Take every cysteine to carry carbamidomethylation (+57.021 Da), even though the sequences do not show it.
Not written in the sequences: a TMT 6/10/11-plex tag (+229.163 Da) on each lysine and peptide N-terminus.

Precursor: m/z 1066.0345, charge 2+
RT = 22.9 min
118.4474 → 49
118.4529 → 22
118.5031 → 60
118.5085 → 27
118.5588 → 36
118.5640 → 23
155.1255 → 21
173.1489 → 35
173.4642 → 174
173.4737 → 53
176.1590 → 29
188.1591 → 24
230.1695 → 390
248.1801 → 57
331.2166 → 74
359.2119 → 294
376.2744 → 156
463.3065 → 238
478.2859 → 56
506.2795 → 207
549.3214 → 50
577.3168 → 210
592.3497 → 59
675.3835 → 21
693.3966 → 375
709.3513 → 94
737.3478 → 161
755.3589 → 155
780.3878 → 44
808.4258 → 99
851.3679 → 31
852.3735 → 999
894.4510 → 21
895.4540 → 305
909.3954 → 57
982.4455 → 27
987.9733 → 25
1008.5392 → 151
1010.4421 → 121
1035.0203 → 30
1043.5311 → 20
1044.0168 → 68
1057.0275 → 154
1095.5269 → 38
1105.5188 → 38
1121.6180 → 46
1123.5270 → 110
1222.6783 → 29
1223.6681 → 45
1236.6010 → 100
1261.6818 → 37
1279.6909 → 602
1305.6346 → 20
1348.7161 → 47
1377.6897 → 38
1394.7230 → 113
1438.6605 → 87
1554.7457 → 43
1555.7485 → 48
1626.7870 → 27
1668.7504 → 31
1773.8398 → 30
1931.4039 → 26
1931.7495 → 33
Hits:
- EFACN[+0.9840]GTIISDTESK - 99%
Formula: C85[13C]8H149N19[15N]2O33S
Mass error: -0.6 ppm
Backbone bonds with an ion: 14 of 14
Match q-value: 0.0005
Protein: SUI1 domain-containing protein (CTHT_0011990, G0S115)
Precursor neutral mass: 2130.054 Da
Order not shown by the fragments: none
Assigned peaks:
118.4474 → 49 unknown
118.4529 → 22 unknown
118.5031 → 60 unknown
118.5085 → 27 unknown
118.5588 → 36 unknown
118.5640 → 23 unknown
155.1255 → 21 unknown
173.1489 → 35 unknown
173.4642 → 174 unknown
173.4737 → 53 unknown
176.1590 → 29 unknown
188.1591 → 24 unknown
230.1695 → 390 tag ion
248.1801 → 57 unknown
331.2166 → 74 a1
359.2119 → 294 b1
376.2744 → 156 y1
463.3065 → 238 y2
478.2859 → 56 a2
506.2795 → 207 b2
549.3214 → 50 a3
577.3168 → 210 b3
592.3497 → 59 y3
675.3835 → 21 y4-H2O
693.3966 → 375 y4
709.3513 → 94 a4
737.3478 → 161 b4
755.3589 → 155 unknown
780.3878 → 44 unknown
808.4258 → 99 y5
851.3679 → 31 unknown
852.3735 → 999 b5
894.4510 → 21 unknown
895.4540 → 305 y6
909.3954 → 57 b6
982.4455 → 27 a7
987.9733 → 25 unknown
1008.5392 → 151 y7
1010.4421 → 121 b7
1035.0203 → 30 unknown
1043.5311 → 20 unknown
1044.0168 → 68 unknown
1057.0275 → 154 parent-H2O²⁺
1095.5269 → 38 a8
1105.5188 → 38 b8-H2O
1121.6180 → 46 y8
1123.5270 → 110 b8
1222.6783 → 29 y9
1223.6681 → 45 unknown
1236.6010 → 100 b9
1261.6818 → 37 y10-H2O
1279.6909 → 602 y10
1305.6346 → 20 b10-H2O
1348.7161 → 47 unknown
1377.6897 → 38 y11-NH3
1394.7230 → 113 y11
1438.6605 → 87 b11
1554.7457 → 43 y12
1555.7485 → 48 y12 iso1
1626.7870 → 27 unknown
1668.7504 → 31 b13
1773.8398 → 30 unknown
1931.4039 → 26 unknown
1931.7495 → 33 unknown

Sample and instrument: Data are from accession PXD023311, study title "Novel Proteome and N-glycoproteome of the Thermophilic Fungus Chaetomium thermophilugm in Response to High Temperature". Species: Thermochaetoides thermophila. Conditions of this sample: strain: CGMCC 3.17990; material: mycelium; medium: CCM medium; time: 3 days growth; temperature: 30, 50 and 55 °C mixed in one TMT set; fraction: 4. Digestion enzyme: trypsin. Fragment spectra were generated by HCD and measured on Q Exactive Plus.